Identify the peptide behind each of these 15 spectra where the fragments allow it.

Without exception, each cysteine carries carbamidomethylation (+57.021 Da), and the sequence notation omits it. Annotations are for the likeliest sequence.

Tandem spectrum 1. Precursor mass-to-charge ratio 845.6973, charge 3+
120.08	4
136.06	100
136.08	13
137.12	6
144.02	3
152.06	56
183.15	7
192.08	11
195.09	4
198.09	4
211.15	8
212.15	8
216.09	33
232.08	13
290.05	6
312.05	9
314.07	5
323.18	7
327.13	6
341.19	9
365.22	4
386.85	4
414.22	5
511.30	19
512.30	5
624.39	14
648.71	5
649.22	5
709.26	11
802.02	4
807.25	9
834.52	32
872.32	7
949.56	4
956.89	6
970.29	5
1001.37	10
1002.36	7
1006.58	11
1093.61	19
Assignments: y2 +GK[Label:13C(6)15N(2)] = 212.15; y3 +E = 341.19; y5 +GL = 511.30; y6 +L = 624.39; y8 +PL = 834.52; y9 +D = 949.56; y10 +G = 1006.58; y11 +S = 1093.61; b2 +HG = 195.09; b8 = 807.25; b9 +Y = 970.29; y1-H2O = 137.12; y3-H2O = 323.18; b8-H3PO4 = 709.26; b9-H3PO4 = 872.32; b10-H3PO4 = 1001.37; b12-H2O^2 = 648.71; b12-NH3^2 = 649.22; Y immonium = 136.08; y5 isotope = 512.30; b10-H3PO4 isotope = 1002.36
Call: HGS[Phospho]GADSDYENTQSGDPLLGLEGK[Label:13C(6)15N(2)]
Confidence: tentative
Other contenders: HGSGADS[Phospho]DYENTQSGDPLLGLEGK[Label:13C(6)15N(2)] (tentative)
Taxon: Homo sapiens
Precursor neutral mass: 2534.070 Da

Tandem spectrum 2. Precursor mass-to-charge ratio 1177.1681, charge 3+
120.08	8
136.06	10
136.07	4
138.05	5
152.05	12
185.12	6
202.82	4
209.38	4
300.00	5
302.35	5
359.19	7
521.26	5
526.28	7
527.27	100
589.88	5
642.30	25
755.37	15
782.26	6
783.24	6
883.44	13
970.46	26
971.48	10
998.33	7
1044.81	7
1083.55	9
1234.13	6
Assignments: no assignments
Call: unidentified
Precursor neutral mass: 3528.482 Da

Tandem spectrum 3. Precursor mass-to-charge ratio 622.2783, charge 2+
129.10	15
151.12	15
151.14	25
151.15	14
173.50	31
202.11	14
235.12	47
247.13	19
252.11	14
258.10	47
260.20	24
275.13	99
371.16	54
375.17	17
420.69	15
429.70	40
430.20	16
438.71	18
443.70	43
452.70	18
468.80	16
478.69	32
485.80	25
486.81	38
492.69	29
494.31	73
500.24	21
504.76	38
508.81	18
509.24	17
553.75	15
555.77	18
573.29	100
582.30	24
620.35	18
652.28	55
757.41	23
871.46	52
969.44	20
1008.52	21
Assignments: y2 +LK = 260.20; y4 +PH = 494.31; y8 = 969.44; y9^2 +H = 553.75; b2 +HH = 275.13; b8^2 = 492.69; y1-H2O = 129.10; y7-H3PO4 = 757.41; y8-H3PO4 = 871.46; y9-H3PO4 = 1008.52; y9-H3PO4^2 = 504.76; b3-H2O = 371.16; b6-H3PO4 = 652.28; b7-H3PO4^2 = 375.17; b8-H3PO4^2 = 443.70; b9-H3PO4^2 = 500.24; a2 = 247.13; parent-H3PO4^2 = 573.29; internal PH = 235.12; internal HN = 252.11
Call: HHNHGS[Phospho]PHLK
Confidence: firm
Intensity explained: 63%
Taxon: Homo sapiens
Precursor neutral mass: 1242.542 Da
Order not fixed by the main ion series: N3-S6, P7-H8, L9-K10

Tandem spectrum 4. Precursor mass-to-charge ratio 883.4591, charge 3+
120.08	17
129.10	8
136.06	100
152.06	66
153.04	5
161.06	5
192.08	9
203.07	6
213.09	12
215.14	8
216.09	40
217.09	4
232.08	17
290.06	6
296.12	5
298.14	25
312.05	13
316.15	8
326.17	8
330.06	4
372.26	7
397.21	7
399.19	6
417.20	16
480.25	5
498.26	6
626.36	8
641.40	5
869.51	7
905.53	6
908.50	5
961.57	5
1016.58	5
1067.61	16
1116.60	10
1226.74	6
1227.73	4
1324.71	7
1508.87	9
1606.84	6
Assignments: no assignments
Call: no peptide assigned
Precursor neutral mass: 2647.355 Da

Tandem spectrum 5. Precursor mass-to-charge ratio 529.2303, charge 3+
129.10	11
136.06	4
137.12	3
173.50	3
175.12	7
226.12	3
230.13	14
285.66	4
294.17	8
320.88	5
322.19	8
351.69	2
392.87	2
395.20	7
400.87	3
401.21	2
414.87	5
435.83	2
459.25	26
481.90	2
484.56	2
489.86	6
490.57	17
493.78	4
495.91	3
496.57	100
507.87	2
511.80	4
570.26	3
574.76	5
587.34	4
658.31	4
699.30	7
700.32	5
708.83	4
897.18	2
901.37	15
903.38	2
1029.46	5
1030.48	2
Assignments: y1 +R = 175.12; y2 +F = 322.19; y3 +H = 459.25; y3^2 = 230.13; y4 +K = 587.34; y4^2 = 294.17; y5^2 +D = 351.69; y6^2 +S = 395.20; y4-NH3^2 = 285.66; y11-H3PO4^2 = 658.31; y12-H3PO4^2 = 708.83; b6-H3PO4 = 570.26; b7-H3PO4 = 699.30; b9-H3PO4 = 901.37; b10-H3PO4 = 1029.46; parent-H3PO4^3 = 496.57; b7-H3PO4 isotope = 700.32; b10-H3PO4 isotope = 1030.48
Call: ATDRGS[Phospho]ESDKHFR
Confidence: good
Other contenders: AT[Phospho]DRGSESDKHFR (speculative)
Intensity explained: 71%
Taxon: Homo sapiens
Precursor neutral mass: 1584.669 Da
Order not fixed by the main ion series: A1-E7

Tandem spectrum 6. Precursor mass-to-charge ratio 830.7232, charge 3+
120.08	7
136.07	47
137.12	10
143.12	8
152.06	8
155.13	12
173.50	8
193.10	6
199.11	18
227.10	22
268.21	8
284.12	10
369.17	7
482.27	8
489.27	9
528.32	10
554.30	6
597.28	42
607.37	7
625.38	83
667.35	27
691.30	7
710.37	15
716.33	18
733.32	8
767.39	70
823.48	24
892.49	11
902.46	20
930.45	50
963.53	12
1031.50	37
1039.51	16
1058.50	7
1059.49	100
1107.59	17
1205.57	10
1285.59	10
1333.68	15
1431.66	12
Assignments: y1 +K[Label:13C(6)15N(2)] = 155.13; y2 +L = 268.21; y4 +PY = 528.32; y5 +P = 625.38; y7 +PT = 823.48; y11 = 1205.57; y13 +PE = 1431.66; y13^2 = 716.33; b3 +R[Label:13C(6)15N(4)]SD = 369.17; b5 +LD = 597.28; b6 +L = 710.37; b7 +G = 767.39; b8 +Y = 930.45; b9 +E = 1059.49; b11 +PE = 1285.59; y1-H2O = 137.12; y8-H3PO4 = 892.49; y9-H3PO4 = 963.53; y11-H3PO4 = 1107.59; y11-H3PO4^2 = 554.30; y13-H3PO4 = 1333.68; y13-H3PO4^2 = 667.35; a8 = 902.46; a9 = 1031.50; internal PT = 199.11; internal EP = 227.10; internal PEG = 284.12; Y immonium = 136.07
Call: R[Label:13C(6)15N(4)]SDLDLGYEPEGSAS[Phospho]PTPPYLK[Label:13C(6)15N(2)]
Confidence: good
Intensity explained: 88%
Taxon: Homo sapiens
Precursor neutral mass: 2489.148 Da
Order not fixed by the main ion series: R1-D3, L4-D5, P10-E11, G12-S15, P16-T17, P19-Y20

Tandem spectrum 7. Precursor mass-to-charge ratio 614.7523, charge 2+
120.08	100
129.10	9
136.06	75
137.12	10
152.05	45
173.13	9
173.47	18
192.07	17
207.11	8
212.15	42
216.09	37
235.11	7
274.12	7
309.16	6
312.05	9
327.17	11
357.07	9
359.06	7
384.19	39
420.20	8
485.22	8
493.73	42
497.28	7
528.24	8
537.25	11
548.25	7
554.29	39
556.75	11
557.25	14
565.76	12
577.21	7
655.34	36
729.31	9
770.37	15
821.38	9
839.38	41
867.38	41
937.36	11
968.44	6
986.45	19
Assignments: y2 +GK[Label:13C(6)15N(2)] = 212.15; y3 +D = 327.17; y4 +G = 384.19; y5 +L = 497.28; y6 +G = 554.29; y7 +T = 655.34; y8 +D = 770.37; y9 +S[Phospho] = 937.36; y1-H2O = 137.12; y3-H2O = 309.16; y9-H3PO4 = 839.38; y9-H3PO4^2 = 420.20; y10-H3PO4 = 986.45; y10-H3PO4^2 = 493.73; y11-H3PO4^2 = 537.25; b3-H2O = 274.12; b6-H3PO4 = 577.21; internal SF-CO = 207.11; internal SF = 235.11; F immonium = 120.08
Call: GSFS[Phospho]DTGLGDGK[Label:13C(6)15N(2)]
Confidence: firm
Intensity explained: 57%
Taxon: Homo sapiens
Precursor neutral mass: 1227.490 Da
Order not fixed by the main ion series: G1-F3, G11-K12

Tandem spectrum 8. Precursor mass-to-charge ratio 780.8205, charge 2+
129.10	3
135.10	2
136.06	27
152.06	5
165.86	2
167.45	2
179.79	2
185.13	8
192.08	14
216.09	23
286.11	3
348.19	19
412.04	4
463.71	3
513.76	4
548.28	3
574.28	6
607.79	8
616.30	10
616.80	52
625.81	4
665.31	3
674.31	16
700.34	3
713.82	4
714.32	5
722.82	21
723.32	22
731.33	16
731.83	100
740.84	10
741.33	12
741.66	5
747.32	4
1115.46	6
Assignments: y1 +R[Label:13C(6)15N(4)] = 185.13; y2 +Y = 348.19; y4 +PE = 574.28; y8^2 = 513.76; y9-H3PO4^2 = 548.28; y10-H3PO4^2 = 616.80; y11-H3PO4^2 = 674.31; b10-H3PO4 = 1115.46; parent-H3PO4^2 = 731.83
Call: DDHS[Phospho]ASR[Label:13C(6)15N(4)]QPEYR[Label:13C(6)15N(4)]
Confidence: good
Other contenders: DDHSAS[Phospho]R[Label:13C(6)15N(4)]QPEYR[Label:13C(6)15N(4)] (speculative)
Intensity explained: 50%
Taxon: Homo sapiens
Precursor neutral mass: 1559.626 Da
Order not fixed by the main ion series: D1-S4, A5-Q8, P9-E10

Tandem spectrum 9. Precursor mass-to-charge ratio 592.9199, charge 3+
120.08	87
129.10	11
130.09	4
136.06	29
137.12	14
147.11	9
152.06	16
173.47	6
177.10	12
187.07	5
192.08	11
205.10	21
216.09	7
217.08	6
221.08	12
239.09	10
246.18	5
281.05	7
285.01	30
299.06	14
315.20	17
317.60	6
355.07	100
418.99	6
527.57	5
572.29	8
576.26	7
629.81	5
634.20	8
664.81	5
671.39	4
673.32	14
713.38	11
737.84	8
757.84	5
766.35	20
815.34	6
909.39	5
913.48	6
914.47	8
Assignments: y1 +K = 147.11; y2 +V = 246.18; y14^2 = 815.34; b2 +FG = 205.10; y1-H2O = 129.10; y1-NH3 = 130.09; y3-H3PO4 = 315.20; y6-H3PO4 = 671.39; y8-H3PO4 = 913.48; y10-H3PO4^2 = 572.29; y11-H3PO4^2 = 629.81; y12-H3PO4^2 = 673.32; y13-H3PO4^2 = 737.84; y14-H3PO4^2 = 766.35; a2 = 177.10; F immonium = 120.08
Call: FGESDTENQNNKS[Phospho]VK
Confidence: firm
Intensity explained: 41%
Taxon: Homo sapiens
Precursor neutral mass: 1775.738 Da
Order not fixed by the main ion series: E3-S13

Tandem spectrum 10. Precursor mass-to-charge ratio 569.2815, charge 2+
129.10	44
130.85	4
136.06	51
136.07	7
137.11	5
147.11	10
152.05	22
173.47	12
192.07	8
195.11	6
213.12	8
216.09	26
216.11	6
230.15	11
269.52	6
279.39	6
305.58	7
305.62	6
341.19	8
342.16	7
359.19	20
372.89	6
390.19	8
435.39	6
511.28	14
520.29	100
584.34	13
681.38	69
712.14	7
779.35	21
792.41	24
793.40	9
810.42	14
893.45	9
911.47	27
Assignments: y1 +K = 147.11; y7 = 779.35; y7^2 = 390.19; b2 +KT = 230.15; b3 +E = 359.19; y1-H2O = 129.10; y6-H3PO4 = 584.34; y7-H3PO4 = 681.38; y7-H3PO4^2 = 341.19; y8-H3PO4 = 810.42; y9-H3PO4 = 911.47; b2-NH3 = 213.12; b3-NH3 = 342.16; b8-H3PO4 = 792.41; b9-H3PO4 = 893.45; parent-H3PO4^2 = 520.29; internal PP = 195.11; b8-H3PO4 isotope = 793.40
Call: KTEPPGS[Phospho]ITK
Confidence: fair
Other contenders: KTEPPGSIT[Phospho]K (speculative)
Taxon: Homo sapiens
Precursor neutral mass: 1136.548 Da

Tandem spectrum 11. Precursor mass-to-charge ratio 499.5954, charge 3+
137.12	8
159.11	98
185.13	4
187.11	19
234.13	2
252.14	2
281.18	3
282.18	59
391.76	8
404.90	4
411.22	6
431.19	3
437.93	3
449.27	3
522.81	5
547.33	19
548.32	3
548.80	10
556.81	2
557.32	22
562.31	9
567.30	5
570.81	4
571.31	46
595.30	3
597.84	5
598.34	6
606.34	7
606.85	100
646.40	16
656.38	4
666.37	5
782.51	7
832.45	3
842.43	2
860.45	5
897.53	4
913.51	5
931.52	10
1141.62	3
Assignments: y1 +R[Label:13C(6)15N(4)] = 185.13; y2 +P = 282.18; y3 +E = 411.22; y4 +K[Label:13C(6)15N(2)] = 547.33; y5 +V = 646.40; y6 +K[Label:13C(6)15N(2)] = 782.51; y6^2 = 391.76; y7 +D = 897.53; y7^2 = 449.27; y8^2 +F = 522.81; b2 +SV = 187.11; y9-H3PO4^2 = 557.32; y10-H3PO4^2 = 606.85; y11-H3PO4^2 = 656.38; a2 = 159.11; internal DK[Label:13C(6)15N(2)] = 252.14
Call: SVVS[Phospho]FDK[Label:13C(6)15N(2)]VK[Label:13C(6)15N(2)]EPR[Label:13C(6)15N(4)]
Confidence: firm
Intensity explained: 71%
Taxon: Homo sapiens
Precursor neutral mass: 1495.764 Da
Order not fixed by the main ion series: S1-V2, V3-S4

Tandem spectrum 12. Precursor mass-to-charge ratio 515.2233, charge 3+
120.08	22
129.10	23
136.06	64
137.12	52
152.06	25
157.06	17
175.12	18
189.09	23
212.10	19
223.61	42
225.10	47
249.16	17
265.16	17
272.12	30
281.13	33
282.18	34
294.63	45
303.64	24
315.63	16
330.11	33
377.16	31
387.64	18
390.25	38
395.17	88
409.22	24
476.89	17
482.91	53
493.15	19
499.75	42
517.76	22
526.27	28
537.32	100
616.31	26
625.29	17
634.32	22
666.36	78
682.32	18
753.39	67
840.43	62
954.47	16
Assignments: y3 +SRK = 390.25; y4 +F = 537.32; y5 +E = 666.36; y6 +S = 753.39; y7 +S = 840.43; y8 +N = 954.47; y9^2 +P = 526.27; b2 +HS = 225.10; b4 +S[Phospho]T = 493.15; y1-H2O = 129.10; y9-NH3^2 = 517.76; b4-H3PO4 = 395.17; b6-H3PO4^2 = 303.64; internal PN = 212.10; F immonium = 120.08
Call: HSS[Phospho]TPNSSEFSRK
Confidence: tentative
Other contenders: HSST[Phospho]PNSSEFSRK (speculative); HS[Phospho]STPNSSEFSRK (speculative)
Taxon: Homo sapiens
Precursor neutral mass: 1542.648 Da

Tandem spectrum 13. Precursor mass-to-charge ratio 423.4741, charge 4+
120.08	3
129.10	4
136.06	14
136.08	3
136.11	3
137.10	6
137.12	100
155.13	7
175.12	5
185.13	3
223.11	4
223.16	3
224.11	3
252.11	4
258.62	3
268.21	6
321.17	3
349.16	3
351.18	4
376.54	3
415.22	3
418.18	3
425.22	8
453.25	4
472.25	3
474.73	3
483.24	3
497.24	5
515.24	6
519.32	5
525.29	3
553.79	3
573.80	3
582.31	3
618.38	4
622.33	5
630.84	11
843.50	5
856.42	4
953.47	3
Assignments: y1 +K[Label:13C(6)15N(2)] = 155.13; y2 +L = 268.21; y4 +NH = 519.32; y5 +V = 618.38; y7 +PQ = 843.50; y1-H2O = 137.12; y8-NH3^2 = 497.24; y9-H3PO4^2 = 525.29; y11-H3PO4^2 = 582.31; y12-H3PO4^2 = 630.84
Call: VK[Label:13C(6)15N(2)]PPGGHS[Phospho]PQVNHLK[Label:13C(6)15N(2)]
Confidence: firm
Intensity explained: 55%
Taxon: Homo sapiens
Precursor neutral mass: 1689.867 Da
Order not fixed by the main ion series: V1-S8, P9-Q10, N12-H13

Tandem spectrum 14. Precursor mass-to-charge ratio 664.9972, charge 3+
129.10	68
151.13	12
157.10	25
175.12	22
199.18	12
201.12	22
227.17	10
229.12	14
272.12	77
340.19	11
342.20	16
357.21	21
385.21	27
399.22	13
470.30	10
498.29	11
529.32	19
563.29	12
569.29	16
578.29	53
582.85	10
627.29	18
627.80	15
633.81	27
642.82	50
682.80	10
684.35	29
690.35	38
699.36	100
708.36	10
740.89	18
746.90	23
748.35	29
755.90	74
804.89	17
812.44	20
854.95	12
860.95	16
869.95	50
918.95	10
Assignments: no assignments
Call: no confident match
Precursor neutral mass: 1991.970 Da

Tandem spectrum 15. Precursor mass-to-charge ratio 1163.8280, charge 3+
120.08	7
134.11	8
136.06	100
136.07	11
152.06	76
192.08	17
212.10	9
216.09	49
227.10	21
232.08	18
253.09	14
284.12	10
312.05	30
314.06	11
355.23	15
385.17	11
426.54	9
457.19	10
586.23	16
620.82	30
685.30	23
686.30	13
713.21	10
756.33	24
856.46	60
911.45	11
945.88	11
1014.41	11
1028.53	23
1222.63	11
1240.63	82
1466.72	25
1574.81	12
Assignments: no assignments
Call: unassigned
Precursor neutral mass: 3488.462 Da

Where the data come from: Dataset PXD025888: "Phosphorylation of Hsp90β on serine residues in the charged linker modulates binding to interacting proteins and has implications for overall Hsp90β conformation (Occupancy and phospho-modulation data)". The sample analysed here came from Homo sapiens. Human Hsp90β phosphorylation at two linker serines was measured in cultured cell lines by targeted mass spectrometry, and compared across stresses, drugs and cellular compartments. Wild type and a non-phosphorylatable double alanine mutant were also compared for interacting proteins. MS used: Orbitrap Fusion.